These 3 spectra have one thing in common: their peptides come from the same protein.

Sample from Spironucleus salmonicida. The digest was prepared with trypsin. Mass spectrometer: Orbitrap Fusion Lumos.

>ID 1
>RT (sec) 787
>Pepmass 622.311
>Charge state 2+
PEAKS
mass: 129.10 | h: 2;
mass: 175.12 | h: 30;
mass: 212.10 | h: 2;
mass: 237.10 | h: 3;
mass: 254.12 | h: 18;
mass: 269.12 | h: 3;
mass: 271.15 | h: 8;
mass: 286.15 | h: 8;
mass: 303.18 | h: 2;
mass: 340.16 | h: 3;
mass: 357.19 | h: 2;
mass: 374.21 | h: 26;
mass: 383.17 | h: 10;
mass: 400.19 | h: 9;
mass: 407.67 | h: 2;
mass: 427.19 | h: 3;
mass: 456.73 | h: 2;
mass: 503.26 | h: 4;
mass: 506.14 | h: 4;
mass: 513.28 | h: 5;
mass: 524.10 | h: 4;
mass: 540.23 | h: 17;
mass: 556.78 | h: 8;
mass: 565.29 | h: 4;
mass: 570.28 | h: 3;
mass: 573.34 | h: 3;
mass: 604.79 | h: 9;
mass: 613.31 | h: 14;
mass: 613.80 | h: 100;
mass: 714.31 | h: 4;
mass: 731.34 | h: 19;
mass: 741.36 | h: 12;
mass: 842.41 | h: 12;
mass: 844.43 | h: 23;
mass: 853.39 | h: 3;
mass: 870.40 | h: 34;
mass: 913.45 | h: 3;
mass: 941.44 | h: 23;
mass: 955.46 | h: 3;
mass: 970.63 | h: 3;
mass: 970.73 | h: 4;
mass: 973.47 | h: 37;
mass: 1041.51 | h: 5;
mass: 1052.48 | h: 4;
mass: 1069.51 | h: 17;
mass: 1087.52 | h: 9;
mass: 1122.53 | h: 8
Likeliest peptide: NRELNNEAQR, 0.99
Matched peaks: 175.12 y_1+; 254.12 b_2-NH3+; 271.15 b_2+; 286.15 y_2-NH3+; 303.18 y_2+; 357.19 y_3-NH3+; 374.21 y_3+; 383.17 b_3-NH3+; 400.19 b_3+; 427.19 b_7-NH3++; 503.26 y_4+; 513.28 b_4+; 556.78 y_9-NH3++; 565.29 y_9++; 613.31 precursor-H2O++; 613.80 precursor-NH3++; 714.31 y_6-NH3+; 731.34 y_6+; 741.36 b_6+; 842.41 a_7+; 844.43 y_7+; 870.40 b_7+; 913.45 a_8+; 941.44 b_8+; 955.46 y_8-H2O+; 973.47 y_8+; 1041.51 a_9+; 1052.48 b_9-NH3+; 1069.51 b_9+

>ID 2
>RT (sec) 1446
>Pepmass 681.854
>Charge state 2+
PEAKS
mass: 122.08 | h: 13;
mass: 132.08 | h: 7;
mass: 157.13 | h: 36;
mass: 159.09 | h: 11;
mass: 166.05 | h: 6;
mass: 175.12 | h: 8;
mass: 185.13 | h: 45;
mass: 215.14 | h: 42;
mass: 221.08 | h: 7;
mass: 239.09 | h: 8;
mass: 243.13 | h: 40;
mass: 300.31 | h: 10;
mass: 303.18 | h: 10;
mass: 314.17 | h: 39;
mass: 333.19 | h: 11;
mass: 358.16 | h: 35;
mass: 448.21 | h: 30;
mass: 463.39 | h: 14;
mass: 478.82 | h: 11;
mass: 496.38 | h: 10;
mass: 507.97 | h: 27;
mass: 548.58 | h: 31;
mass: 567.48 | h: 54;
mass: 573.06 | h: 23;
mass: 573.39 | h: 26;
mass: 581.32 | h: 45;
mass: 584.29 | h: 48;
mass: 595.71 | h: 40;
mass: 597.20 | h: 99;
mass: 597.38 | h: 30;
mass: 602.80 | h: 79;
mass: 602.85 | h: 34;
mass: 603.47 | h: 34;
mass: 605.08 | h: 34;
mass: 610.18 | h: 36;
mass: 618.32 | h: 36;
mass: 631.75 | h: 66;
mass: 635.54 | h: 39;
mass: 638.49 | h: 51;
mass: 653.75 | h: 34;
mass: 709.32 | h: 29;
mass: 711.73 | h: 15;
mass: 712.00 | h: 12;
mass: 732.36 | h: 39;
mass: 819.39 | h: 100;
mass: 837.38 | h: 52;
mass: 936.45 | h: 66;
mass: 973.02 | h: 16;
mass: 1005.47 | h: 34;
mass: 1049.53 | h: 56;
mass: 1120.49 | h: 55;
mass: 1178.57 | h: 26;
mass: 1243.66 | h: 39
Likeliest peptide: ALEIVQNYEQR, 0.99
Matched peaks: 157.13 a_2+; 175.12 y_1+; 185.13 b_2+; 303.18 y_2+; 314.17 b_3+; 709.32 y_5+; 837.38 y_6+; 936.45 y_7+; 1049.53 y_8+; 1178.57 y_9+
Probably mixed in: LEDWSNAVDSAR (2+), giving 243.13 b_2+; 333.19 y_3+; 358.16 b_3+; 448.21 y_4+; 618.32 y_6+; 732.36 y_7+; 819.39 y_8+; 1005.47 y_9+; 1120.49 y_10+

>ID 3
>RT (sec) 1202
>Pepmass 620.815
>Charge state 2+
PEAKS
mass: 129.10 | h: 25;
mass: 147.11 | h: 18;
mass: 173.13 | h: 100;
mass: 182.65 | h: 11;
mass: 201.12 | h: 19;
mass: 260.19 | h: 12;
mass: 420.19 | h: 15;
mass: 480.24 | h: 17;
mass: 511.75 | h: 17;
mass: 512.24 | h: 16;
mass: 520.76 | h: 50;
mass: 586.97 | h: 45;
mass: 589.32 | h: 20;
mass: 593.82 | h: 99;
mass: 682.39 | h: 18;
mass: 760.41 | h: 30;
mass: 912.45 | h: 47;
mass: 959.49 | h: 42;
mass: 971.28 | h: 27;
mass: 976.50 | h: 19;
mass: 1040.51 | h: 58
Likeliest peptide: SLQDDM(ox)KFIK, 0.99
Matched peaks: 129.10 y_1-H2O+; 147.11 y_1+; 173.13 a_2+; 201.12 b_2+; 260.19 y_2+; 511.75 y_8-H2O++; 512.24 y_8-NH3++; 520.76 y_8++; 682.39 y_5+; 912.45 y_7+; 976.50 y_8-CH4SO+; 1040.51 y_8+

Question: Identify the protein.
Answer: Chaperone protein DnaJ (SS50377_16409, V6LGZ6).

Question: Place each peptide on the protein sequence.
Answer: NRELNNEAQR (106-115), ALEIVQNYEQR (116-126), SLQDDMKFIK (193-202).

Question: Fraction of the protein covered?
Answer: They account for 31 of the protein's 606 residues (5%).